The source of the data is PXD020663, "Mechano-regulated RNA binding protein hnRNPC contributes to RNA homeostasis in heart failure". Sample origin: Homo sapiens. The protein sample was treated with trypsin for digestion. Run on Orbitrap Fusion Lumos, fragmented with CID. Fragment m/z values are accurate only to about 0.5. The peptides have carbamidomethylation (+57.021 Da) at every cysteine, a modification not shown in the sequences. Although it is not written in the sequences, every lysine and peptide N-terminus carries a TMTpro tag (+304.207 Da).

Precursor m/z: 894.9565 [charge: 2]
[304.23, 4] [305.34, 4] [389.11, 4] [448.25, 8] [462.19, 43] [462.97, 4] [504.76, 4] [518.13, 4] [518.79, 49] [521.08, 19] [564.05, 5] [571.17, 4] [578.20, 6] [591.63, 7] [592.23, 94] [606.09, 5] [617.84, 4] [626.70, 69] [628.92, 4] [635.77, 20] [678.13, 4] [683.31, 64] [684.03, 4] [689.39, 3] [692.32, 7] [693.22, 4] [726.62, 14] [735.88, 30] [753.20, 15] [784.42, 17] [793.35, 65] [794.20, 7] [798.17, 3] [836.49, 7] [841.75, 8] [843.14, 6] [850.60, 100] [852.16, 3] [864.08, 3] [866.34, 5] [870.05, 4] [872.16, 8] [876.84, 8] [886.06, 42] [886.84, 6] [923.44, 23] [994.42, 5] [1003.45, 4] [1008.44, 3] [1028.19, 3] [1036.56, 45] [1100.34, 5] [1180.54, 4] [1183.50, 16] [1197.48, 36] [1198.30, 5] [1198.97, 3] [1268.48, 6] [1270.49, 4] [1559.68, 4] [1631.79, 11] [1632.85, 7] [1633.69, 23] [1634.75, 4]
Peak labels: 606.09 y6 | 753.20 y7 +F | 866.34 y8 +I | 1003.45 y9 +H | 1100.34 y10 +P | 1197.48 y11 +P | 1268.48 y12 +A | 521.08 b2 +SE | 592.23 b3 +A | 689.39 b4 +P | 923.44 b6 +PH | 1036.56 b7 +I | 518.79 b7++ | 1183.50 b8 +F | 1270.49 b9 +S | 635.77 b9++ | 735.88 b11++ +IS | 793.35 b12++ +D | 850.60 b13++ +N | 389.11 y4-NH3 | 1180.54 y11-NH3 | 784.42 b12-H2O++ | 1008.44 a7 | 886.06 prec-H2O++ | 1198.30 y11 iso1
Putative peptide: SEAPPHIFSISDNA
Certainty: high, 99%
Mods: only the fixed ones
Chemical formula: C73[13C]7H122N18[15N]2O26
Calculated monoisotopic mass: 1787.9015 Da
Mass error: -1.7 ppm
Cleavages seen: 11 of 13
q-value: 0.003
Precursor neutral mass: 1787.898 Da
Termini: one end was not made by the enzyme
Order not fixed by the main ion series: S1-E2, I10-S11